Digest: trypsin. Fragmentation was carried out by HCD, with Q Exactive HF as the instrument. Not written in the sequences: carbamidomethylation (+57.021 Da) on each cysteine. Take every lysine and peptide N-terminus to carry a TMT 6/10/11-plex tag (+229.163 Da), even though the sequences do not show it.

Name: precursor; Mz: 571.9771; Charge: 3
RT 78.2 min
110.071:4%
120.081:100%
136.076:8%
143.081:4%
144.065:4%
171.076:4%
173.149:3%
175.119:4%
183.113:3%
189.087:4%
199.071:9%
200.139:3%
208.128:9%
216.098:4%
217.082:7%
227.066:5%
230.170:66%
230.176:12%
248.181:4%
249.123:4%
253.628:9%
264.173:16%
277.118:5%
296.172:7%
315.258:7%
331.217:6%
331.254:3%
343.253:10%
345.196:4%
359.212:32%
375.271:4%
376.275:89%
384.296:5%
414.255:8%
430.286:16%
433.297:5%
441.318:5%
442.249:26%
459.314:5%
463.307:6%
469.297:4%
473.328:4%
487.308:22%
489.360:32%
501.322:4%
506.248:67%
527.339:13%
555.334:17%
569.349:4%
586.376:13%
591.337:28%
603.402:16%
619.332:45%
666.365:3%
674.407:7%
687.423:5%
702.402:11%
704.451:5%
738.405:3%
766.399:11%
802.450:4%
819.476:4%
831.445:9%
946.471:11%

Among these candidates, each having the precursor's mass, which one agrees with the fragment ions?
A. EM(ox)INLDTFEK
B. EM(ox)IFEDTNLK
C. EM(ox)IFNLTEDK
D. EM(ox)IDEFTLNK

Answer: B (EM(ox)IFEDTNLK). Matched b and y ions: 4 for A, 9 for B, 5 for C and 6 for D.

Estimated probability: 99%
Labelled peaks: F immonium at 120.081; int DT-CO at 189.087; int DT-H2O at 199.071; int TN at 216.098; int DT at 217.082; intact tag at 230.170; int FE-CO at 249.123; int FE at 277.118; a1 at 331.217; b1 at 359.212; y1 at 376.275; b2-CH4SO at 442.249; y2 at 489.360; b2 at 506.248; b3-CH4SO at 555.334; y3-NH3 at 586.376; a3 at 591.337; y3 at 603.402; b3 at 619.332; y4-NH3 at 687.423; b4-CH4SO at 702.402; y4 at 704.451; a4 at 738.405; b4 at 766.399; y5-NH3 at 802.450; y5 at 819.476; b5-CH4SO at 831.445; b6-CH4SO at 946.471